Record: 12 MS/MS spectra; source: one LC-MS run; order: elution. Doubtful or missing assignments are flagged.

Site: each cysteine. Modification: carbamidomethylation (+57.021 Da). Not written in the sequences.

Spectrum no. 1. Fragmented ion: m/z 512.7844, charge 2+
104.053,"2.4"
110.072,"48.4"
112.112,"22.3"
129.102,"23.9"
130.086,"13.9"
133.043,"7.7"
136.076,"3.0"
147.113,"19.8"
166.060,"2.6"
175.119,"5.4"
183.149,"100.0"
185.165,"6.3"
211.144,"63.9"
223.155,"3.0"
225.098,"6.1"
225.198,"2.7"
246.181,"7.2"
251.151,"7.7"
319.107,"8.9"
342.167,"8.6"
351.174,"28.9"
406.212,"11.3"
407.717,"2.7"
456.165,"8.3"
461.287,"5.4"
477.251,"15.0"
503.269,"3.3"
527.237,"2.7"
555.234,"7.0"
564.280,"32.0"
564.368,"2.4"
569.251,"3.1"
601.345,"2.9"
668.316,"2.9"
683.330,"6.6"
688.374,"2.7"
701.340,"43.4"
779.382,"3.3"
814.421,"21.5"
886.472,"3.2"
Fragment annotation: 110.072 [imm. H]; 129.102 [y1-H2O+]; 130.086 [y1-NH3+]; 133.043 [imm. C(cam)]; 147.113 [y1+]; 183.149 [a2+]; 211.144 [b2+]; 223.155 [internal IH-CO]; 225.098 [internal HS]; 246.181 [y2+]; 251.151 [internal IH]; 319.107 [internal SAC]; 342.167 [y6-H2O++]; 351.174 [y6++]; 406.212 [y3+]; 407.717 [y7++]; 456.165 [internal HSAC]; 461.287 [b4+]; 477.251 [y4+]; 564.280 [y5+]; 601.345 [b6-H2O+]; 683.330 [y6-H2O+]; 701.340 [y6+]; 779.382 [b7+]; 814.421 [y7+]
Sequences that fit:
1. [Delta:H(2)C(2)]-ALIHSACVK: 85%
Precursor mass error: +0.7 ppm | Protein match: Quinone oxidoreductase (CRYZ, Q08257) | Location: 139-147 | Neutral mass: 1023.554 Da

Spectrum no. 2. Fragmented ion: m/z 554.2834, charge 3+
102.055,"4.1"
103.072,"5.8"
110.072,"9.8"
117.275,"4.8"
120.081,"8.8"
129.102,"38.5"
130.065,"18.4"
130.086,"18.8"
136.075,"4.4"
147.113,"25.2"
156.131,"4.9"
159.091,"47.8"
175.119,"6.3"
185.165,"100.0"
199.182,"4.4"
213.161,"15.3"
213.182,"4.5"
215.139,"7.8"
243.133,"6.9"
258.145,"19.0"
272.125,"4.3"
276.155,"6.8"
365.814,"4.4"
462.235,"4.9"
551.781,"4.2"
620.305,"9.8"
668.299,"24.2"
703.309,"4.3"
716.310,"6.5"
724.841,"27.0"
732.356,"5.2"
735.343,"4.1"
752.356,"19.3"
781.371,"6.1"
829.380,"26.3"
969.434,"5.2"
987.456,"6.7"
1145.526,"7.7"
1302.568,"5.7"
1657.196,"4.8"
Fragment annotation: 102.055 [imm. E]; 129.102 [y1-H2O+]; 130.086 [y1-NH3+]; 147.113 [y1+]; 159.091 [imm. W]; 185.165 [a2+]; 213.161 [b2+]; 258.145 [y2-H2O+]; 276.155 [y2+]; 462.235 [y3+]; 620.305 [y5+]; 668.299 [y10++]; 724.841 [y11++]; 735.343 [y6+]; 781.371 [y12++]
Sequences that fit:
1. VIIWREEN[Deamidated]GTWEK: 98%
Precursor mass error: +1.6 ppm | Protein match: Protein SEC13 homolog (SEC13, P55735) | Location: 83-95 | Neutral mass: 1659.828 Da

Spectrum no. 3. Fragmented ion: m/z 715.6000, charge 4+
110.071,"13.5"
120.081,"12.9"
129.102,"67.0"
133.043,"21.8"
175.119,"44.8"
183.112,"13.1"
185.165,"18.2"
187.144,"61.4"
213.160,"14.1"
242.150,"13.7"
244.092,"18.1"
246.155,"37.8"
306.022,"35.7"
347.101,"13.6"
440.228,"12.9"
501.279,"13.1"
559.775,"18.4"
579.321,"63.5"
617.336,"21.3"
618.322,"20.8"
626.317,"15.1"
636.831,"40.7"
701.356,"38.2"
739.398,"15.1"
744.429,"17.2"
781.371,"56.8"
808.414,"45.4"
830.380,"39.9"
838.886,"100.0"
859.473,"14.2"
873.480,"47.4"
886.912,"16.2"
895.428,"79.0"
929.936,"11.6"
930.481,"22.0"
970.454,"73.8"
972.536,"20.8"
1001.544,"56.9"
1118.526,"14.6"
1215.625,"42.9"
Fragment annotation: 133.043 [imm. C(cam)]; 175.119 [y1+]; 185.165 [internal VL-CO]; 213.160 [internal VL]; 242.150 [internal VAA]; 244.092 [internal NE]; 246.155 [y2+]; 347.101 [internal DCA]; 501.279 [y9++]; 579.321 [y11++]; 617.336 [y5+]; 626.317 [internal PSLNVD]; 636.831 [y12++]; 701.356 [y13++]; 739.398 [b7+]; 781.371 [y14++]; 830.380 [y15-NH3++]; 838.886 [y15++]; 859.473 [y7+]; 886.912 [y16-NH3++]; 895.428 [y16++]; 970.454 [b9+]; 1001.544 [y9+]
Sequences that fit:
1. IPSLNVDCAVLDCEDGVAANKKNEAR as its M+1 isotope: 95%
Protein match: Citramalyl-CoA lyase, mitochondrial (CLYBL, Q8N0X4) | Location: 62-87 | Neutral mass: 2858.371 Da (M+1 peak)

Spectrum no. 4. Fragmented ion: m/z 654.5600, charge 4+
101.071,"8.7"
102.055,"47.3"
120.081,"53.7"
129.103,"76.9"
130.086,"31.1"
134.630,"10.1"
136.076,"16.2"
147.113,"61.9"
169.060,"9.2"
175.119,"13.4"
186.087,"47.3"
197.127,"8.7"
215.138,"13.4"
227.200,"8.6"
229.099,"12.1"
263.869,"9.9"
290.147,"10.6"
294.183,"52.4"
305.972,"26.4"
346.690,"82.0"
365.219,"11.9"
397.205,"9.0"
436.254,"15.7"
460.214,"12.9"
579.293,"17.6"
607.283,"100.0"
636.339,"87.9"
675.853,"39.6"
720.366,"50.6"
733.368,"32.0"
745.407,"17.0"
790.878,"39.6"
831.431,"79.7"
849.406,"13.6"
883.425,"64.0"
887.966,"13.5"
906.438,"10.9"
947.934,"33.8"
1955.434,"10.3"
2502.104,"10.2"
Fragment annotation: 102.055 [imm. E]; 120.081 [imm. F]; 129.103 [y1-H2O+]; 130.086 [y1-NH3+]; 147.113 [y1+]; 186.087 [internal GGA]; 197.127 [internal IT-H2O]; 215.138 [internal IT]; 290.147 [internal AAF]; 294.183 [y2+]; 365.219 [y3+]; 436.254 [y4+]; 460.214 [b4+]; 607.283 [b5+]; 675.853 [y12++]; 720.366 [b6+]; 733.368 [y13++]; 790.878 [y14++]; 849.406 [b7+]; 883.425 [y17++]; 906.438 [b8+]; 947.934 [y18++]
Sequences that fit:
1. STRDFIEGGADDSITRDDNIAAFK as its M+1 isotope: 99%
Protein match: 2-Hydroxyacid oxidase 2 (HAO2, Q9NYQ3) | Location: 20-43 | Neutral mass: 2614.211 Da (M+1 peak)

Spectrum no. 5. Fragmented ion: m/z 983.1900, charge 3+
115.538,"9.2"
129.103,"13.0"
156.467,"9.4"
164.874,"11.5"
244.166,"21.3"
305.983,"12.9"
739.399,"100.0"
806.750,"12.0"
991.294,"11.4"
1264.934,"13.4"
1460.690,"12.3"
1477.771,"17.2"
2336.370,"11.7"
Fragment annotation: 129.103 [y1-H2O+]; 244.166 [y2+]; 739.399 [y14++]; 1477.771 [y14+]
Sequences that fit:
1. GKDAASSTKVDAAPGIPPAVESIQDSPLPK as its M+1 isotope: 60%
Neutral mass: 2946.548 Da (M+1 peak)

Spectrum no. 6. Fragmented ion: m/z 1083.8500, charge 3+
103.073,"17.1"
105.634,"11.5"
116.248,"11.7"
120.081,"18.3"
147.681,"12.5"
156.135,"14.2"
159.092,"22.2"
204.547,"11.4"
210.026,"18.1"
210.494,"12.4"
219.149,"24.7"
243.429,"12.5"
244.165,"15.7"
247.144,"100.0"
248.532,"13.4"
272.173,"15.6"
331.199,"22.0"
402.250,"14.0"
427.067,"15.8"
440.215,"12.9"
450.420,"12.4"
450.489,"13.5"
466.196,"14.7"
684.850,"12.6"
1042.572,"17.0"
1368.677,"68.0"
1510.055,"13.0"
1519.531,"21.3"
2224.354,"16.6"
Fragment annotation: 120.081 [imm. F]; 402.250 [y3+]; 440.215 [internal LPDN]; 466.196 [b5-NH3+]; 684.850 [y12++]; 1042.572 [y9+]; 1368.677 [y12+]
Sequences that fit:
1. N[Deamidated]GNPVAENFRM[Oxidation]EEVYLPDNINEGQVQVR as its M+1 isotope: 30%
2. NGN[Deamidated]PVAENFRM[Oxidation]EEVYLPDNINEGQVQVR as its M+1 isotope: 15%
3. NGNPVAENFRM[Oxidation]EEVYLPDNINEGQVQVR as its M+2 isotope: 10%
4. NGNPVAEN[Deamidated]FRM[Oxidation]EEVYLPDNINEGQVQVR as its M+1 isotope: 5%
Neutral mass: 3248.528 Da (M+1 peak)

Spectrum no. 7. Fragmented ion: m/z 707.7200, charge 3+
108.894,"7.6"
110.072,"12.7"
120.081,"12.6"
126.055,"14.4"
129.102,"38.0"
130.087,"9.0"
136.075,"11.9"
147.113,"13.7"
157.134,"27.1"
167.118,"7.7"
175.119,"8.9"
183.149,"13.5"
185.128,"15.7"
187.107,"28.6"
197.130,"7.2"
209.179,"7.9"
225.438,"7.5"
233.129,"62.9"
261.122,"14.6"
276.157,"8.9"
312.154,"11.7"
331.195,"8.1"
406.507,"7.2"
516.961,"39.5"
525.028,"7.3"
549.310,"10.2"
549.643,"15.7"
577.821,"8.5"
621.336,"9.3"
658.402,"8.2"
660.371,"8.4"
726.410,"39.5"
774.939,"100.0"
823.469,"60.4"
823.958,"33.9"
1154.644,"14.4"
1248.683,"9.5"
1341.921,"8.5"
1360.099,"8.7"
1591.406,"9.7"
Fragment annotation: 136.075 [imm. Y]; 175.119 [y1+]; 187.107 [a2+]; 312.154 [b3+]; 577.821 [y10++]; 621.336 [y11++]; 726.410 [y13++]; 774.939 [y14++]; 823.469 [y15++]; 1154.644 [y10+]
Sequences that fit:
1. DVPYPPPLSPAIEAIQKER as its M+1 isotope: 90%
Protein match: Prostaglandin reductase 2 (PTGR2, Q8N8N7) | Location: 262-280 | Neutral mass: 2120.138 Da (M+1 peak)

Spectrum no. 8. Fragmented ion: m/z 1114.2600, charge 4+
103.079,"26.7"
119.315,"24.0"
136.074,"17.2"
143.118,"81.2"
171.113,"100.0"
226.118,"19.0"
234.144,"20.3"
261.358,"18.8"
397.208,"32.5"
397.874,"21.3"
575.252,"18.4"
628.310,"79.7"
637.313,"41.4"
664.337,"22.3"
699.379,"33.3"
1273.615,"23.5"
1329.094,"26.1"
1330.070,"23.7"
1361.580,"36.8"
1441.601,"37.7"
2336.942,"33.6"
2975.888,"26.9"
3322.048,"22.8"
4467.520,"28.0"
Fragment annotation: 136.074 [imm. Y]; 143.118 [a2+]; 171.113 [b2+]; 226.118 [internal PQ]; 234.144 [y2+]; 397.208 [y3+]; 628.310 [b11-H2O++]; 637.313 [b11++]; 699.379 [b6+]; 1273.615 [b11+]; 1361.580 [y22++]; 1441.601 [y23++]
Sequences that fit:
1. AVVDKWPDFNTVVVCPQEQDM[Oxidation]TDDLDHYTN[Deamidated]TYQIYSK as its M+2 isotope: 30%
2. AVVDKWPDFNTVVVCPQ[Deamidated]EQDM[Oxidation]TDDLDHYTNTYQIYSK as its M+2 isotope: 10%
3. AVVDKWPDFNTVVVCPQEQ[Deamidated]DM[Oxidation]TDDLDHYTNTYQIYSK as its M+2 isotope: 10%
4. AVVDKWPDFNTVVVCPQEQDM[Oxidation]TDDLDHYTNTYQ[Deamidated]IYSK as its M+2 isotope: 10%
Neutral mass: 4453.011 Da (M+2 peak)

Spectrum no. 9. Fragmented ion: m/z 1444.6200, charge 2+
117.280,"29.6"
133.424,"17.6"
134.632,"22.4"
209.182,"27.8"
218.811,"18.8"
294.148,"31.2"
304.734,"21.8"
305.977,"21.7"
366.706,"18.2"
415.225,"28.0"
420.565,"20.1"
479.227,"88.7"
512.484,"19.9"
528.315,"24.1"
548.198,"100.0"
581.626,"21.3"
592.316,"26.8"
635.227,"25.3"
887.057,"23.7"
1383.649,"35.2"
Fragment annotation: 294.148 [y2+]; 479.227 [y4+]; 528.315 [y5-CH4SO+]; 548.198 [internal PDGYD]; 592.316 [y5+]; 1383.649 [y13+]
Sequences that fit:
1. ASPDGYDCYFDNVGGEFSNTVIGQM[Oxidation]K as its M+1 isotope: 55%
Neutral mass: 2887.225 Da (M+1 peak)

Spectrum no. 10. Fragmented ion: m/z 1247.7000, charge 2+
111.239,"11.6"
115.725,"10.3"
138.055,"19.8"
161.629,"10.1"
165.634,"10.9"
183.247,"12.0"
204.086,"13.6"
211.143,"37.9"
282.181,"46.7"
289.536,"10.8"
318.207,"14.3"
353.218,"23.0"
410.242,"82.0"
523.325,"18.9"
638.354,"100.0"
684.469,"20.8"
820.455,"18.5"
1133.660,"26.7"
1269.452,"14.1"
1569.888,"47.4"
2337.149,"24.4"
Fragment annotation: 211.143 [b2+]; 282.181 [b3+]; 353.218 [b4+]; 410.242 [b5+]; 523.325 [b6+]; 638.354 [b7+]; 684.469 [y6+]; 820.455 [b9-H2O+]; 1133.660 [y10+]; 1569.888 [y14+]
Sequences that fit:
1. [Delta:H(2)C(2)]-IAAAGLDVTSPEPLPTNHPLLTLK: 40%
Neutral mass: 2493.385 Da

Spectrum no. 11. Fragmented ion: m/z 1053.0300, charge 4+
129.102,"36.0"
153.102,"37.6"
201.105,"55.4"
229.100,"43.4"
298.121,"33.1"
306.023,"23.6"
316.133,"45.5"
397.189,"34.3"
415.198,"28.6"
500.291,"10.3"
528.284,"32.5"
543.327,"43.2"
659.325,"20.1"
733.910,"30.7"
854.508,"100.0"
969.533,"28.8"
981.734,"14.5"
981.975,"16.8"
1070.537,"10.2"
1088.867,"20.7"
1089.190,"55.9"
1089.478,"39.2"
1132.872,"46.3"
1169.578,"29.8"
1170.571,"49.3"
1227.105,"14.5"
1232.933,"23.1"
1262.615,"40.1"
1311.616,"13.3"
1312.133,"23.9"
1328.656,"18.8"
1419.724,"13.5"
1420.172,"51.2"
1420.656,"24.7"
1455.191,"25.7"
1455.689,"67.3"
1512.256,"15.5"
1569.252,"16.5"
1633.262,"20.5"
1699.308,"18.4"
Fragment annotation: 129.102 [y1-H2O+]; 153.102 [b2-H2O+]; 854.508 [y8+]; 969.533 [y9+]; 981.975 [y36++++]; 1232.933 [y34+++]; 1699.308 [y31++]
Sequences that fit:
1. LGIPMSVLM[Oxidation]GANIASEVADEKFCETTIGCKDPAQGQLLK as its M+1 isotope: 35%
2. LGIPM[Oxidation]SVLMGANIASEVADEKFCETTIGCKDPAQGQLLK as its M+1 isotope: 25%
Neutral mass: 4208.091 Da (M+1 peak)

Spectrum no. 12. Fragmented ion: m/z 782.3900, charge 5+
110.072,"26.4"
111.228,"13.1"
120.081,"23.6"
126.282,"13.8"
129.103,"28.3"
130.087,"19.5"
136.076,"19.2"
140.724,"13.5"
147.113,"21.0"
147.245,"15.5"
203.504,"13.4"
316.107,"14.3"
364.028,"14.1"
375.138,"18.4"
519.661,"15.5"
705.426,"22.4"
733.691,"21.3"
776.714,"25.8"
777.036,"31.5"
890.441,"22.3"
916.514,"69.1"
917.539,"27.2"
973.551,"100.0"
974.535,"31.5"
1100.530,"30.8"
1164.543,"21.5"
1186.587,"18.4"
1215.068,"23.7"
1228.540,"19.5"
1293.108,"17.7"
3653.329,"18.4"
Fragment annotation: 110.072 [imm. H]; 120.081 [imm. F]; 129.103 [y1-H2O+]; 130.087 [y1-NH3+]; 136.076 [imm. Y]; 147.113 [y1+]; 705.426 [y6+]; 733.691 [b18+++]; 776.714 [b19+++]; 916.514 [y8+]; 973.551 [y9+]; 1164.543 [b19++]; 1293.108 [b22++]
Sequences that fit:
1. IASKYDHQAEEDLRNWIEEVTGM[Oxidation]SIGPNFQLGLK as its M+3 isotope: 55%
Neutral mass: 3906.914 Da (M+3 peak)

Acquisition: Material from Homo sapiens was analysed. Sample details: run type: fraction series; material: kidney cortex biopsy, pooled; fraction: gel slice 16. Proteins were digested with trypsin. Acquired on Q Exactive HF.